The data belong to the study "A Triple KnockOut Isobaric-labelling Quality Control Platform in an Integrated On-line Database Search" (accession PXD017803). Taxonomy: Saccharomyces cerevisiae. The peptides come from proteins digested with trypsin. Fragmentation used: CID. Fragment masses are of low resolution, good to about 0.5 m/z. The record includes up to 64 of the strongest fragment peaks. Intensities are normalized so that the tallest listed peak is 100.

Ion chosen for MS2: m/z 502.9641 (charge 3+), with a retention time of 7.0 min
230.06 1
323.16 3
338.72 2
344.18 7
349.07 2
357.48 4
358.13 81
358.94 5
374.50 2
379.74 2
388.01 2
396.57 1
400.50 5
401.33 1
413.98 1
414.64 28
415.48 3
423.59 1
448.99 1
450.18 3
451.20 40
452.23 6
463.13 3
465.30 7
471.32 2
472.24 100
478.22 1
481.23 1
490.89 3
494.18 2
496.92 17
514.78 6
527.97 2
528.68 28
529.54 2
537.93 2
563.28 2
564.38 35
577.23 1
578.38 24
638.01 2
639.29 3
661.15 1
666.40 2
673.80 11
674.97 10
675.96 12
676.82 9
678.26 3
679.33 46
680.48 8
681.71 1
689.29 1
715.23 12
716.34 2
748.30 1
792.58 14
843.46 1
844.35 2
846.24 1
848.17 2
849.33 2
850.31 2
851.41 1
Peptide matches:
  (itraq8)-SGEHLDLK(itraq8) | confident, 99%
Molecular formula: C52[13C]14H111N17[15N]2O20 | Precursor error: +2.8 ppm | Matched intensity: 76% | Bonds covered: 5 of 7 | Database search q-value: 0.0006 | Protein match: Eukaryotic initiation factor 4F subunit p150 (TIF4631, P39935) | Position in protein: 140-147 | Taxon: Saccharomyces cerevisiae | Measured neutral mass: 1505.870 Da | Order taken from the database: S1-E3
Assigned peaks: 358.13 [b_4 2+], 414.64 [b_5 2+], 451.20 [y_1], 452.23 [y_1 isotope], 465.30 [y_5 2+], 472.24 [b_6 2+], 496.92 [precursor-H2O 3+], 528.68 [b_7 2+], 564.38 [y_2], 578.38 [b_3], 679.33 [y_3], 680.48 [y_3 isotope], 715.23 [b_4], 716.34 [b_4 isotope], 792.58 [y_4]